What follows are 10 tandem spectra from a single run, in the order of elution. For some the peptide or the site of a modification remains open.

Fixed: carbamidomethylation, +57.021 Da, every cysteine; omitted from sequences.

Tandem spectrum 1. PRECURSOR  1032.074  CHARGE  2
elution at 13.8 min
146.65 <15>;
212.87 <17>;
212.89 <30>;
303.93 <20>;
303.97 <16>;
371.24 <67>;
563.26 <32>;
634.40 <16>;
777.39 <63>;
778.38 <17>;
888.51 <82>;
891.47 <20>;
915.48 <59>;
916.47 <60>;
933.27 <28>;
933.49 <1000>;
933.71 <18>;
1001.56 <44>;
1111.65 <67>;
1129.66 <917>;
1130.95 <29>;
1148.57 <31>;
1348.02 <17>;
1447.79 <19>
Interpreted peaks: nothing assigned
Candidate: no peptide assigned

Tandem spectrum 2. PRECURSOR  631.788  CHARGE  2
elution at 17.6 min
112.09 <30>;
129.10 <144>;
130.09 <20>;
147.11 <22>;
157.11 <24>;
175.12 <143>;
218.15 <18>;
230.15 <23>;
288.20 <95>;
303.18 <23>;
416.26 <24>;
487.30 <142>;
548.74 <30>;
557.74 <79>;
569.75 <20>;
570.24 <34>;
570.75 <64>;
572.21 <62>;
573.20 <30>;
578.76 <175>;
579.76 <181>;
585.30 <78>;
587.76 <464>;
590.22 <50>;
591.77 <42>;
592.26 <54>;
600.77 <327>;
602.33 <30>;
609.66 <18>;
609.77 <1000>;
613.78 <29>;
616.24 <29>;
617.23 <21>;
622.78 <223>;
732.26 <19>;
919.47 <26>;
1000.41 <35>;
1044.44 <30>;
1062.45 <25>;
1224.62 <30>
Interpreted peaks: y1 +R (175.12), y2 +Q (303.18), y3 +I (416.26), y4 +A (487.30), y5 +D (602.33), b2 +TK (230.15), y1-H2O (157.11), y5-NH3 (585.30), p-H2O^2 (622.78), imm(R-NH3) (112.09)
Candidate: TKYETDAIQR and a calcium ion in place of two protons (+37.947 Da), position not fixed by the fragments
Confidence: 75%

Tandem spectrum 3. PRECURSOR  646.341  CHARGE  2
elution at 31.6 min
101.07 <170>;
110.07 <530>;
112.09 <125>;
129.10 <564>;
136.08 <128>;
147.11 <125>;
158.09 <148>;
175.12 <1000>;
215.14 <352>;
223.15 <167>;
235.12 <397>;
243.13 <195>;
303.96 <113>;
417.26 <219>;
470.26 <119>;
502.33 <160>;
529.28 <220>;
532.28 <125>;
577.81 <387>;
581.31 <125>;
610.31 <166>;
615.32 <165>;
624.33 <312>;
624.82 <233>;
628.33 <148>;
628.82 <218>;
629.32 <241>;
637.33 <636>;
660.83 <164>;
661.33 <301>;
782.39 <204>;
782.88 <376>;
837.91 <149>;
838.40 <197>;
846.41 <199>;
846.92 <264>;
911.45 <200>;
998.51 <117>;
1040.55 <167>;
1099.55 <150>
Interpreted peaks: y1 +R (175.12), y4 +ILT (502.33), y6 +E[Cation:Na]E (782.39), y8^2 +KF (529.28), y9^2 +P (577.81), b2 +HP (235.12), y1-NH3 (158.09), y7-H2O (911.45), y8-NH3 (1040.55), b8-H2O (998.51), b9-H2O (1099.55), p-H2O^2 (637.33), internal LT (215.14), internal EI (243.13), imm(H) (110.07), imm(R-NH3) (112.09)
Candidate: HPKFEEILTR and a sodium ion in place of a proton (+21.982 Da), position not fixed by the fragments
Confidence: 90%
Organism: Mus musculus

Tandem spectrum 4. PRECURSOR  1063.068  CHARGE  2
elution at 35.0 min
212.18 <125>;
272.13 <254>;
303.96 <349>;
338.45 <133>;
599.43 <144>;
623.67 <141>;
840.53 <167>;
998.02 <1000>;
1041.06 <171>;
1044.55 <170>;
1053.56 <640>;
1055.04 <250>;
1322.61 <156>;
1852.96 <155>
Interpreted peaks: nothing assigned
Candidate: unknown

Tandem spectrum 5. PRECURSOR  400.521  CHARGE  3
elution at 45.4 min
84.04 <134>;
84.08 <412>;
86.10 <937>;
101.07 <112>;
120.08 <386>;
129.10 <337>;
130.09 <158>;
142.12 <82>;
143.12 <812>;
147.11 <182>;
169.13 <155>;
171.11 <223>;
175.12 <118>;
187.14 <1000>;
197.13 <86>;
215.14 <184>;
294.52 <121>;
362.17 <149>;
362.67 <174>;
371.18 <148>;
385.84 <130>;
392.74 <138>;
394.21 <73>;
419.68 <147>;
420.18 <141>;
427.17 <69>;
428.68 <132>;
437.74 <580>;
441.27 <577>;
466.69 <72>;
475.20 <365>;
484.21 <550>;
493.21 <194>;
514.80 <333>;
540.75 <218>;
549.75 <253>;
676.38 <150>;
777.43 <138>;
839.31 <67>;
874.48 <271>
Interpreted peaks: y1 +K (147.11), y6^2 (371.18), y8^2 +ED (493.21), y9^2 +L (549.75), b2 +TL (215.14), y1-H2O (129.10), y1-NH3 (130.09), y6-H2O^2 (362.17), y6-NH3^2 (362.67), y7-H2O^2 (419.68), y7-NH3^2 (420.18), y8-H2O^2 (484.21), y9-H2O^2 (540.75), b2-H2O (197.13), a2 (187.14), imm(E-H2O) (84.04), imm(K-NH3) (84.08), imm(L/I) (86.10), imm(Q) (101.07)
Candidate: TLEDQLSEVK + a calcium ion in place of two protons (+37.947 Da) (site open)
Confidence: 90%
Organism: Mus musculus

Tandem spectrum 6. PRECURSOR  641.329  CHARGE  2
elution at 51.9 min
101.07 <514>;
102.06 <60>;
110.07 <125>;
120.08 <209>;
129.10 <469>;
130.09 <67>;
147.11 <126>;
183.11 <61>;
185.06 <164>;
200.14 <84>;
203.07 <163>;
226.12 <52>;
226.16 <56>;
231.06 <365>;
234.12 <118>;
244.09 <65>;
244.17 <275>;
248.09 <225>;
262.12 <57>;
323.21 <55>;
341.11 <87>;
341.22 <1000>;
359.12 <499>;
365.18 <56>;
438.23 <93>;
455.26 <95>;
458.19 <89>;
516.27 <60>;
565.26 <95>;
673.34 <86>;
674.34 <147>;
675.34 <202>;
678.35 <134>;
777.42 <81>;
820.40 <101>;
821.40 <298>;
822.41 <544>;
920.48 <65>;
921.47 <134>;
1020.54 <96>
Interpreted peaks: y1 +K (147.11), y2 +W[Dioxidation] (365.18), y4 +AE (565.26), y5 +L (678.35), y6 +V (777.42), y8 +DK (1020.54), b2 +NF (262.12), y1-H2O (129.10), y1-NH3 (130.09), a2 (234.12), imm(E) (102.06), imm(F) (120.08)
Candidate: NFDKVLAEW[Dioxidation]K
Confidence: 40%

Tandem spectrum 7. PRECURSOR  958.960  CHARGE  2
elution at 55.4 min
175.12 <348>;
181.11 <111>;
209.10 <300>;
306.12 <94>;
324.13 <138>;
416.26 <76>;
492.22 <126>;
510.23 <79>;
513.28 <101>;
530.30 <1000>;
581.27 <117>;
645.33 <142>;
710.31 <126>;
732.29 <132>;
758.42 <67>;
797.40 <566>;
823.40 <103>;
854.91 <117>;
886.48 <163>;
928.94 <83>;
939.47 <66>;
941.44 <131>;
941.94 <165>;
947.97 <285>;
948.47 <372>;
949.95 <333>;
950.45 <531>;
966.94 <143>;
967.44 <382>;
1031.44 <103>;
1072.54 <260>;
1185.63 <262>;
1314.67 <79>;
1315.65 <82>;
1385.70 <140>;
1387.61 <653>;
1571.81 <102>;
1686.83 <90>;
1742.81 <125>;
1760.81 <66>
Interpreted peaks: y1 +R (175.12), y3 +LQ (416.26), y4 +N (530.30), y5 +D (645.33), y6 +I (758.42), y7 +Q (886.48), y9 +GE (1072.54), y10 +L (1185.63), y11 +E (1314.67), y12 +A (1385.70), y14 +SV (1571.81), y15^2 +D[Cation:Na] (854.91), b2 +HA (209.10), b7 (732.29), b10 +LGE (1031.44), b13 +QID (1387.61), b16 +NLQ (1742.81), y4-NH3 (513.28), a2 (181.11), p-H2O^2 (949.95), p-NH3^2 (950.45)
Candidate: HADSVAELGEQIDNLQR with a sodium ion in place of a proton (+21.982 Da); the site is not settled
Confidence: 90%

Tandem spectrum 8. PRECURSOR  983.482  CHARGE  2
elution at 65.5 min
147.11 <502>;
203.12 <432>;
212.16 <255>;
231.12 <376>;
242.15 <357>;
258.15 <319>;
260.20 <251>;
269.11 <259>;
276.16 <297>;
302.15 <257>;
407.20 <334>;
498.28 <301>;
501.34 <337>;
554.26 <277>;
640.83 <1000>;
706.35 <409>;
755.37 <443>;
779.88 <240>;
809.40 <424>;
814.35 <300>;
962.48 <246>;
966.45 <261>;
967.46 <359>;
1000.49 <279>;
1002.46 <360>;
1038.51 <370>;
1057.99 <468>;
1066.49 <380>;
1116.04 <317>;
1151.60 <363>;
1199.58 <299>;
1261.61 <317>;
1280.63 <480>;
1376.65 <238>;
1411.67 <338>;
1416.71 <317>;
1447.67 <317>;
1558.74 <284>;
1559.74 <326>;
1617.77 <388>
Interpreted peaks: y1 +K (147.11), y2 +E (276.16), y3 +M (407.20), y4 +F (554.26), y6 +EM (814.35), b2 +MH (269.11), b9 (1038.51), b10 +I (1151.60), b11 +E (1280.63), b11^2 (640.83), b12 +M (1411.67), b12^2 (706.35), b13 +F (1558.74), b13^2 (779.88), y2-H2O (258.15), b13 13C (1559.74)
Candidate: MHIDRNTGIIEMFMEK via the M+1 peak
Confidence: 90%
Theoretical neutral mass: 1963.9318 Da
Intensity explained: 43%
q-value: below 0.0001
Organism: Mus musculus

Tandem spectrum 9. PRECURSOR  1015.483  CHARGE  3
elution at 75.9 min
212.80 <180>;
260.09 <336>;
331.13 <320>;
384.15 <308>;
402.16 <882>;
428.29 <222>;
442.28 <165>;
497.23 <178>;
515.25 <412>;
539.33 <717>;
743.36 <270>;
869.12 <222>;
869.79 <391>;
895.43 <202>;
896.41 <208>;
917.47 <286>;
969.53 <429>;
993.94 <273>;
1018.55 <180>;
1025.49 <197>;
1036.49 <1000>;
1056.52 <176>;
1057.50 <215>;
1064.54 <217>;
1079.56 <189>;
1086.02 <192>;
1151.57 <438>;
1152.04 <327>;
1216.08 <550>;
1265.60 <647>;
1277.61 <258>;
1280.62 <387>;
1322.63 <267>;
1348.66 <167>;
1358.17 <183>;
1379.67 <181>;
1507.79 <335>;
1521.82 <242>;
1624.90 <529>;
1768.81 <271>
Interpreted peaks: nothing assigned
Candidate: no peptide assigned

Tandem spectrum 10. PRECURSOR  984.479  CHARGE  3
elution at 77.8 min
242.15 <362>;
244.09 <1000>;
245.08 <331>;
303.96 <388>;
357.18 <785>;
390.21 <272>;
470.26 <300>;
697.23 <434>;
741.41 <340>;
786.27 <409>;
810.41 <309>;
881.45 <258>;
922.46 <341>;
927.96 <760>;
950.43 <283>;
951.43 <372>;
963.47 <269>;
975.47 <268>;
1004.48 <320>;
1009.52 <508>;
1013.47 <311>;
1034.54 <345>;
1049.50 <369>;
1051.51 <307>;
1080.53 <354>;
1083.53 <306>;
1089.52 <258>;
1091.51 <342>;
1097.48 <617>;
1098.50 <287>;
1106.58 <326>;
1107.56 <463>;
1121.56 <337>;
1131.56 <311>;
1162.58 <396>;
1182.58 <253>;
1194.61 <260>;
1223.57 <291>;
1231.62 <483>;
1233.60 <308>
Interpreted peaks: y4 (390.21), y10 (1034.54), y11 +S (1121.56), y19^2 (1013.47), y21^2 +GV (1091.51), b2 +DQ (244.09), b3 +L (357.18), b4 +L (470.26)
Candidate: DQLLAINGVSCTNFSHASAMTLIDASGR via the M+2 peak
Confidence: 55%
Next best: DQLLAIN[Deamidated]GVSCTNFSHASAMTLIDASGR via the M+1 peak, probability 30%
The extra dalton could be deamidation or an isotope peak.
Organism: Mus musculus

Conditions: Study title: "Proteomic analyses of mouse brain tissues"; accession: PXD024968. organism=Mus musculus. Proteins were cut into peptides with trypsin. MS2 spectra: HCD, acquired on Q Exactive HF.